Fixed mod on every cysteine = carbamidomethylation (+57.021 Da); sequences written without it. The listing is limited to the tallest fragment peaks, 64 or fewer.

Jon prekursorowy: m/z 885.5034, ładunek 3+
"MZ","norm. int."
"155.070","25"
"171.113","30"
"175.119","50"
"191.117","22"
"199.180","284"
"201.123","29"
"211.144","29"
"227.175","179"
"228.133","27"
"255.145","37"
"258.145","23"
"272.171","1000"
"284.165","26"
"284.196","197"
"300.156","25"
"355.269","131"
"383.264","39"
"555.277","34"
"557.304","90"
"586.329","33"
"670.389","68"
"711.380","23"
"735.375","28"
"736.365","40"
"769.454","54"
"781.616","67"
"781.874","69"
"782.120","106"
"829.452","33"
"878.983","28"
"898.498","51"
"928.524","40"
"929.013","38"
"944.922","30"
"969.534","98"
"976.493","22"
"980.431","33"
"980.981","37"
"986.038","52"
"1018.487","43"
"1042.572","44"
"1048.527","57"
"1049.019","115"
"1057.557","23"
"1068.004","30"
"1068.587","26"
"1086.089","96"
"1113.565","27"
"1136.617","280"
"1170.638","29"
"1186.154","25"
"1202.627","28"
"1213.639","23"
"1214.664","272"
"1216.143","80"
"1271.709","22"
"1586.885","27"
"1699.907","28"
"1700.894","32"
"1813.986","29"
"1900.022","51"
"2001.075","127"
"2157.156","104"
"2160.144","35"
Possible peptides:
1) LLGVTSLDVVRANTFVAEVLGLDPR	almost certain, 99%
Chemical formula: C119H200N32O36
Calculated mass: 2653.4803 Da
Precursor mass error: +3.0 ppm
Observed mass: 2653.488 Da
Order not shown by the fragments: R11-F15, G21-D23
Peak assignments:
y1: 175.12
y2: 272.17
y5: 557.30
y6: 670.39
y7: 769.45
y8: 898.50
y9: 969.53
y15 2+: 829.45
y16 2+: 878.98
y17 2+: 928.52
y18 2+: 986.04
y19 2+: 1042.57
y20 2+: 1086.09
y21 2+: 1136.62
y22 2+: 1186.15
y23 2+: 1214.66
b2: 227.18
b3: 284.20
b4: 383.26
b15: 1586.89
y2-NH3: 255.15
a2: 199.18
a4: 355.27
LG internal: 171.11
VT internal: 201.12
GVT internal: 258.15
VAE internal: 300.16

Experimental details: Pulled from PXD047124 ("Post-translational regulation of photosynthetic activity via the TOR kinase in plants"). Sample organism: Nicotiana benthamiana. Recorded for this sample: material: leaf; treatment: vehicle (DMSO). Protease used: trypsin. Fragmentation by HCD; spectra measured on Q Exactive.